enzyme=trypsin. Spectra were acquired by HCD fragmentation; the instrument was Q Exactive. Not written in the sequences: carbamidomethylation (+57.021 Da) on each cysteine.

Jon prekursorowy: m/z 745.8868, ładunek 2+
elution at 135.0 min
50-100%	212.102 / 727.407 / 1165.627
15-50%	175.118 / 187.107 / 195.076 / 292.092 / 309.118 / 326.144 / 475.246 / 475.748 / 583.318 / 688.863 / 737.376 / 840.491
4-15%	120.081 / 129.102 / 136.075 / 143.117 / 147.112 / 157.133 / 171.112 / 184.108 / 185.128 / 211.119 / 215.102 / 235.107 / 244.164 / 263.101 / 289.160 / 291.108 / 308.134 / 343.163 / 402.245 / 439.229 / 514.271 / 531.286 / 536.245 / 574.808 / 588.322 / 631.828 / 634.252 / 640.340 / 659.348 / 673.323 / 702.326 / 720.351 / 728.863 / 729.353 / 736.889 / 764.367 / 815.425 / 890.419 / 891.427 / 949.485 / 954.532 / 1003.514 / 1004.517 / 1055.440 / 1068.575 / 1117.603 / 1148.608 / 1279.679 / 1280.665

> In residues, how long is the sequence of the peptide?
13 amino acid residues.

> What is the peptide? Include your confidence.
NPNPNNLPVELNR
Reliability: 99%

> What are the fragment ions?
175.118 [y1]; 184.108 [a2]; 195.076 [b2-NH3]; 212.102 [b2]; 289.160 [y2]; 308.134 [b3-H2O]; 309.118 [b3-NH3]; 326.144 [b3]; 402.245 [y3]; 439.229 [internal PNNL]; 531.286 [y4]; 574.808 [y10-NH3++]; 583.318 [y10++]; 631.828 [y11-NH3++]; 634.252 [b6-NH3]; 640.340 [y11++]; 688.863 [y12++]; 727.407 [y6]; 737.376 [prec-NH3++]; 764.367 [b7]; 840.491 [y7]; 954.532 [y8]; 1068.575 [y9]; 1148.608 [y10-NH3]; 1165.627 [y10]; 1279.679 [y11]

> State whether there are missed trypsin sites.
Count: 0.

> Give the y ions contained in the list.
y1, y2, y3, y4, y6, y7, y8, y9, y10, y11 and y12.